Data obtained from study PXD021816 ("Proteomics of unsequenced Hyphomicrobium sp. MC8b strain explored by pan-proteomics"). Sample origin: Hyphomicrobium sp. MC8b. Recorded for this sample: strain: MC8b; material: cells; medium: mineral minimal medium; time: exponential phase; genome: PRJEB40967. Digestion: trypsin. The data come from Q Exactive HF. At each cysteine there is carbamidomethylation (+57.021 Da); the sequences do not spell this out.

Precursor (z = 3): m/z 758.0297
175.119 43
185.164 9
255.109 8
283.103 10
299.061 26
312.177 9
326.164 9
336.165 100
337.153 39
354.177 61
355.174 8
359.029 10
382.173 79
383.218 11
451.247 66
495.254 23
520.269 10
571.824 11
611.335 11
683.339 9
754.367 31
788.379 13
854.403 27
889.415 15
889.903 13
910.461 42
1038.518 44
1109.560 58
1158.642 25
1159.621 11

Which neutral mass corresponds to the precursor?
2271.067 Da, which is the difference m/z − 1.00728 multiplied by 3.

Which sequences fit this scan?
[-17.0265]-QNGVIAMSAGNHAQGVAYHAHR
Chance of being right: 0.99
Competing matches: none found

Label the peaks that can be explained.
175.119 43 y1
185.164 9 ?
255.109 8 a3
283.103 10 b3
299.061 26 ?
312.177 9 y2
326.164 9 ?
336.165 100 ?
337.153 39 ?
354.177 61 a4
355.174 8 ?
359.029 10 ?
382.173 79 b4
383.218 11 y3
451.247 66 ?
495.254 23 b5
520.269 10 y4
571.824 11 ?
611.335 11 ?
683.339 9 y5
754.367 31 y6
788.379 13 y15++
854.403 27 ?
889.415 15 y17++
889.903 13 ?
910.461 42 y8
1038.518 44 y9
1109.560 58 y10
1158.642 25 ?
1159.621 11 ?

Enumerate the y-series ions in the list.
y1, y2, y3, y4, y5, y6, y8, y9, y10, y15 and y17.